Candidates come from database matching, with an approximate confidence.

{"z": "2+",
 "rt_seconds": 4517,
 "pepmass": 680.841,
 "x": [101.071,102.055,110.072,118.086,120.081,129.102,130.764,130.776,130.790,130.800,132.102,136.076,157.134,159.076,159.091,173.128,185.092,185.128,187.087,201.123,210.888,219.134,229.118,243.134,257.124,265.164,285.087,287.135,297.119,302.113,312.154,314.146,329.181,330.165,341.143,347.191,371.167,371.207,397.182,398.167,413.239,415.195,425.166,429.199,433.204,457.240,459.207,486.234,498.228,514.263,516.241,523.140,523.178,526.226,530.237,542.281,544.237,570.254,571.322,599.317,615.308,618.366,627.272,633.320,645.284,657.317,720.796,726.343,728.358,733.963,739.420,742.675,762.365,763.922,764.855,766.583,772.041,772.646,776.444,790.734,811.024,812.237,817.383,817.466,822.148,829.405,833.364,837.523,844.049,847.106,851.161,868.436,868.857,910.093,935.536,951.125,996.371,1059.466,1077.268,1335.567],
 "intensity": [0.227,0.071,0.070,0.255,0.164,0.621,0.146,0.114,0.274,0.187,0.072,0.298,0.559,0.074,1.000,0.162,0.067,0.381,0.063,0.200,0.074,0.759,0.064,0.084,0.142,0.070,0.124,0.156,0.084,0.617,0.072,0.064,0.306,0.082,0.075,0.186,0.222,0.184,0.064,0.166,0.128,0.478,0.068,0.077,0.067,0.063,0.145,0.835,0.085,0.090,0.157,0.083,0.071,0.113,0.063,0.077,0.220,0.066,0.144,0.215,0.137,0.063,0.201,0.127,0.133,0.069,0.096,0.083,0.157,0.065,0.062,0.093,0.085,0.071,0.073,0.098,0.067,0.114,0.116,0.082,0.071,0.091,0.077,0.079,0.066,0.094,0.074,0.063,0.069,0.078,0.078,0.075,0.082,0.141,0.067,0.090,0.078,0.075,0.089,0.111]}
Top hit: ALWDIETGQQTV (99%)
Chemical formula: C60H93N15O21; Backbone bonds with an ion: 9 of 11; Source protein: Guanine nucleotide-binding protein G(I)/G(S)/G(T) subunit beta-2 (GNB2, P62879); Location: 167-178; Precursor neutral mass: 1359.667 Da
Fragment assignments: {"imm(W)": 159.091, "b4": 486.234, "y2": 219.134, "a2": 157.134, "internal LWD": 415.195, "b2": 185.128, "y3-H2O": 329.181, "y1": 118.086, "imm(Q)": 101.071, "internal WDIE": 544.237, "b5": 599.317, "y2-H2O": 201.123, "y3": 347.191, "b3": 371.207, "b6": 728.358, "internal TGQ": 287.135, "internal DIET": 459.207, "a5": 571.322, "y6-H2O": 615.308, "y6": 633.320, "b7": 829.405, "y5-H2O": 514.263, "y7": 762.365, "y3-NH3": 330.165, "imm(E)": 102.055, "internal GQQ": 314.146, "y4-H2O": 457.240}

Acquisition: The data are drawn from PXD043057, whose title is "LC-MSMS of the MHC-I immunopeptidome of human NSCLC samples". The sample was prepared from Homo sapiens. Sample details: material: lung tumor tissue; clinical group: non-small cell lung carcinoma; extract: MHC class I immunoprecipitation (W6/32), eluted peptides. The experiment did not involve protease digestion of the sample. Instrument = orbitrap.